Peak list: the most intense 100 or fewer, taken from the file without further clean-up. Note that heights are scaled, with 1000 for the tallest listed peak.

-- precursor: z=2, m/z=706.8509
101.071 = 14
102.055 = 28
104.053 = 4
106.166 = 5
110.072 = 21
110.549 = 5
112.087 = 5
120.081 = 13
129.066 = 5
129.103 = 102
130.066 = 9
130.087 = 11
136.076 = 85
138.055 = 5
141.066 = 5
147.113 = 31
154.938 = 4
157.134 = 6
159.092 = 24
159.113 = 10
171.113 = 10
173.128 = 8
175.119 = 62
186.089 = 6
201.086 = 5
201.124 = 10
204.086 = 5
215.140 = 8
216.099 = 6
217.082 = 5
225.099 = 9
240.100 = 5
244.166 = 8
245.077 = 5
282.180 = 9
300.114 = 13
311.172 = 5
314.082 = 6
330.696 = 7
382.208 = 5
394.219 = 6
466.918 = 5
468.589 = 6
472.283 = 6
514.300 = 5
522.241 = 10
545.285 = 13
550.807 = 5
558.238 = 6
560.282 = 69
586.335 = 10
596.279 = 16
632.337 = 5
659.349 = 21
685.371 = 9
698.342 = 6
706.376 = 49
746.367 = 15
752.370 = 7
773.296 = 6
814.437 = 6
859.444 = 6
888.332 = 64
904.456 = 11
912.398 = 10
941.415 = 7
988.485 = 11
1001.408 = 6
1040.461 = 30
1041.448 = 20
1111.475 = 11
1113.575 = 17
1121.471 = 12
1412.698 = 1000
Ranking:
1. C[+39.9949]RVEAVENPSLR | 30%
Observed mass: 1411.687 Da
Peaks accounted for: y1 = 175.119, y4 = 472.283, y5 = 586.335, y7 = 814.437, y10 = 1113.575, b2 = 300.114, b6 = 698.342, b8 = 941.415, precursor = 1412.698, imm(E) = 102.055, imm(R-NH3) = 112.087

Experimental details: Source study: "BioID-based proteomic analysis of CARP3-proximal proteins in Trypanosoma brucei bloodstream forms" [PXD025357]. The origin of the sample is Trypanosoma brucei. Conditions of this sample: material: cells; time: bloodstream form. Proteins were digested with trypsin. MS instrument: Q Exactive. Fragment m/z values are singly charged equivalents where a charge could be assigned, and as recorded otherwise.